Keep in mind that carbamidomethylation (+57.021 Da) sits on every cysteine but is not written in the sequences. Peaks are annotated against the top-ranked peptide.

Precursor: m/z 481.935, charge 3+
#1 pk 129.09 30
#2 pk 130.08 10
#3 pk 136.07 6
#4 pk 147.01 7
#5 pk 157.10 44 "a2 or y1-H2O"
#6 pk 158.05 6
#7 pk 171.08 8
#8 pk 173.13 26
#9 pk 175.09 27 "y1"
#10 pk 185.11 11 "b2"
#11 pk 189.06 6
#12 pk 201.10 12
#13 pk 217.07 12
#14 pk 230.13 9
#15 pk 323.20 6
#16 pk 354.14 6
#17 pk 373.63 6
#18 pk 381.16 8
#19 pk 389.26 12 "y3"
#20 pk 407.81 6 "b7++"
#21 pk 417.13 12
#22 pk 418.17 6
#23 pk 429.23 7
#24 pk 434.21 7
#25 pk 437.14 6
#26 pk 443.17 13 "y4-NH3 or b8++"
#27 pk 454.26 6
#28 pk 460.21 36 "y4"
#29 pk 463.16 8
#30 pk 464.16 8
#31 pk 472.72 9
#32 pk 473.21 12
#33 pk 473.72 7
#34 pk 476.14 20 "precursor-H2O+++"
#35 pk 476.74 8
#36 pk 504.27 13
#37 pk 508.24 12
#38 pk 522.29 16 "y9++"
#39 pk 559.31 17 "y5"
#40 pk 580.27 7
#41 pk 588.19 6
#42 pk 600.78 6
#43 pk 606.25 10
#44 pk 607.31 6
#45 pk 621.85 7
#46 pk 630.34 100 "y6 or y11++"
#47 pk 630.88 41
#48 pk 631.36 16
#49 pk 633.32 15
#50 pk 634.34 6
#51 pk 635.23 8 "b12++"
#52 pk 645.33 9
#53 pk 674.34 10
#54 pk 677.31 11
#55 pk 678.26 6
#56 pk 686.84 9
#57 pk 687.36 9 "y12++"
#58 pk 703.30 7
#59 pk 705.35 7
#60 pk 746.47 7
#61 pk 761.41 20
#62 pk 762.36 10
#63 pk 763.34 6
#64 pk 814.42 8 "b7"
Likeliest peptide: ALTDREKAVAVDR
Confidence in the match: very high
Competing matches: none
Chemical formula: C60H106N20O21; Backbone bonds with an ion: 8 of 12; Protein match: Guanylate-binding protein 6 (GBP6, Q6ZN66); Location: 480-492; Taxon: Homo sapiens

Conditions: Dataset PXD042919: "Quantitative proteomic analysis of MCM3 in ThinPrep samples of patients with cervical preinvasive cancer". The sample analysed here came from Homo sapiens. Conditions of this sample: material: cervical cytology cells (ThinPrep liquid-based sample); method: Orbitrap Fusion Lumos, DDA. The peptides result from digestion with trypsin. Fragment tolerance: 0.5 m/z.